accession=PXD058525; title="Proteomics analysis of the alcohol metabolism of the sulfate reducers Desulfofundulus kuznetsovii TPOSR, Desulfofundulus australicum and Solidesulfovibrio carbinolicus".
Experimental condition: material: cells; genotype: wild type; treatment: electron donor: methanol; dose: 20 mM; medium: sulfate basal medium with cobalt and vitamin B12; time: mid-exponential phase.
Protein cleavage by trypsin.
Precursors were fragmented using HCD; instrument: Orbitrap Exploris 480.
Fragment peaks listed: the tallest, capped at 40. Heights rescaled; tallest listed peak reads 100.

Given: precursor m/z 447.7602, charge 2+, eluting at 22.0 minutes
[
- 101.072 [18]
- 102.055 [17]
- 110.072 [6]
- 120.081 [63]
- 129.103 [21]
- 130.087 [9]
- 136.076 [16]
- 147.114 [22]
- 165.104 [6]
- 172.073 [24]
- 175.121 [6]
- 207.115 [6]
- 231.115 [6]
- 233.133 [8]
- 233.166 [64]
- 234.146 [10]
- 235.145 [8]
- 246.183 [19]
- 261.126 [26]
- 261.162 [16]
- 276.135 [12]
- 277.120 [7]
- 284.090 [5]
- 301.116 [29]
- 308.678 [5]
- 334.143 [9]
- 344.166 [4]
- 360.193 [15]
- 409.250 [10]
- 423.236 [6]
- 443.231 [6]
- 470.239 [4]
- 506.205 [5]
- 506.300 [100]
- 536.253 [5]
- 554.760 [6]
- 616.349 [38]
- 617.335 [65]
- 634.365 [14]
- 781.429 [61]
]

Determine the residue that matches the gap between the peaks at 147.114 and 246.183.
gap=99.069; residue=valine (V); residue mass=99.068

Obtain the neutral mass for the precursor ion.
Take the m/z, subtract 1.00728, multiply what remains by 2, and you get 893.506 Da.

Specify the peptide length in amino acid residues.
The peptide has 7 residues.

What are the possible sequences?
IFQPYVK [very high]

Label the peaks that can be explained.
y1+ 147.114 | y2+ 246.183 | y3+ 409.250 | y4+ 506.300 | y5+ 634.365 | y6+ 781.429 | b2+ 261.162 | y1-H2O+ 129.103 | y1-NH3+ 130.087 | y5-NH3+ 617.335 | a2+ 233.166 | int. PY 261.126 | int. FQ 276.135 | int. PYV 360.193 | int. FQPY 536.253 | Imm-Q 101.072 | Imm-F 120.081 | Imm-Y 136.076

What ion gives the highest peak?
The peak at m/z 506.300 belongs to y4+, i.e. the last 4 residues (PYVK), charge 1+.